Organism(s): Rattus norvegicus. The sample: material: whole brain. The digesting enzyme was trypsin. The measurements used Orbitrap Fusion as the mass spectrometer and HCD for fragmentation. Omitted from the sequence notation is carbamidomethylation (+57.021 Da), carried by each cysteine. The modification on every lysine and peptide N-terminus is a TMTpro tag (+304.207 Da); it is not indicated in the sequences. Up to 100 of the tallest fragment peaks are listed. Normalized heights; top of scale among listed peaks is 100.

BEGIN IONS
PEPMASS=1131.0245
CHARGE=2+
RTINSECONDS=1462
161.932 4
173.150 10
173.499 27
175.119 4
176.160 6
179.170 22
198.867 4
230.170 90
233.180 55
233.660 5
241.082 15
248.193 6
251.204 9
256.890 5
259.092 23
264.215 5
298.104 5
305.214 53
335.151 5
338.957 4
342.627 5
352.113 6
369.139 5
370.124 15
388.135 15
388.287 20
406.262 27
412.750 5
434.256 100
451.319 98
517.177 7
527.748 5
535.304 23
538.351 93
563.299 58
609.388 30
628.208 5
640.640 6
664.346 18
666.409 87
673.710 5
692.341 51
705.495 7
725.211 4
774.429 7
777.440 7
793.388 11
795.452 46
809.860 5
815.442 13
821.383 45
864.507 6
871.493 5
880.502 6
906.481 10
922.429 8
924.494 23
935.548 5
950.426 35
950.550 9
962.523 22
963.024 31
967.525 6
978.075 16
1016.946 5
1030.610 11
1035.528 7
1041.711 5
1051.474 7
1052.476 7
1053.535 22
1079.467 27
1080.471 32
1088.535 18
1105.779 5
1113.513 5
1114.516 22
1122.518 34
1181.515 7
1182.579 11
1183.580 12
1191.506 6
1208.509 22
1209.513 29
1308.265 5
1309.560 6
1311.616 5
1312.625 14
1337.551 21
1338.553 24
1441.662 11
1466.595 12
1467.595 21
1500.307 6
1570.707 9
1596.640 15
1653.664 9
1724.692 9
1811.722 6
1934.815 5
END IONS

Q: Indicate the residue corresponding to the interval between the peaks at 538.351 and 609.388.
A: Observed 71.037, residue mass 71.037, matched to alanine (A).

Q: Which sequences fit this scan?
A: {"EEEEEEEEEEGASK": "99%"}

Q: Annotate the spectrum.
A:
m/z 434.256: b1
m/z 451.319: y1
m/z 538.351: y2
m/z 666.409: y4
m/z 563.299: b2
m/z 305.214: whole tag
m/z 692.341: b3
m/z 795.452: y5
m/z 821.383: b4
m/z 950.426: b5
m/z 1122.518: parent-NH3++
m/z 1080.471: b6 M+1
m/z 609.388: y3
m/z 1209.513: b7 M+1
m/z 406.262: a1
m/z 1079.467: b6
m/z 1338.553: b8 M+1
m/z 924.494: y6
m/z 259.092: EE internal
m/z 535.304: a2
m/z 1053.535: y7
m/z 1208.509: b7
m/z 1467.595: b9 M+1
m/z 1337.551: b8
m/z 664.346: a3
m/z 388.135: EEE internal
m/z 241.082: EE-H2O internal
m/z 370.124: EEE-H2O internal
m/z 1466.595: b9
m/z 1183.580: y8 M+1
m/z 793.388: a4
m/z 1182.579: y8
m/z 906.481: y6-H2O
m/z 922.429: a5
m/z 1052.476: a6 M+1
m/z 1035.528: y7-H2O
m/z 1051.474: a6
m/z 517.177: EEEE internal
m/z 777.440: y5-H2O
m/z 1309.560: a8
m/z 1311.616: y9